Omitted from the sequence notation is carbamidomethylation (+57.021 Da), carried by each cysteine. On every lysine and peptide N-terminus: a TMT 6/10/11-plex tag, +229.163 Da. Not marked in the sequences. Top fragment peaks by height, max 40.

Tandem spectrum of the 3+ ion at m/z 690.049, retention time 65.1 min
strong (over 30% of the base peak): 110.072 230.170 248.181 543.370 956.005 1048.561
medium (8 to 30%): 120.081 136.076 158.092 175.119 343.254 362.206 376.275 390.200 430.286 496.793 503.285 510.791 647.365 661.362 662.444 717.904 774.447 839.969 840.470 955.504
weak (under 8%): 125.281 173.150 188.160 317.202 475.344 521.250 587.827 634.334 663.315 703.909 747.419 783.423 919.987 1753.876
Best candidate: CICKPGFLLMASGR (99%)
PTMs: only the fixed ones
Elemental formula: C85[13C]8H156N22[15N]2O22S3
Theoretical neutral mass: 2067.1197 Da
Bond coverage: 10 of 13
Species: Gadus morhua
Interpreted peaks:
120.081 → immonium F
158.092 → y1-17
175.119 → y1
230.170 → cleaved tag
362.206 → a1
390.200 → b1
503.285 → b2
510.791 → b4^2
521.250 → y5
587.827 → b6^2
634.334 → y6
661.362 → b7^2
663.315 → b3
717.904 → b8^2
747.419 → y7
774.447 → b9^2
783.423 → y12^2
839.969 → b10^2
840.470 → b10^2 iso1
1048.561 → y10

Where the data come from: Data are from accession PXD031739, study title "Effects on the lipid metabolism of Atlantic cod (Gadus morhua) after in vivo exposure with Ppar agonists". Sample organism: Gadus morhua. The sample: material: liver. Enzymatic digestion was performed using trypsin. The fragmentation method was HCD, and the measurements were made on Q Exactive.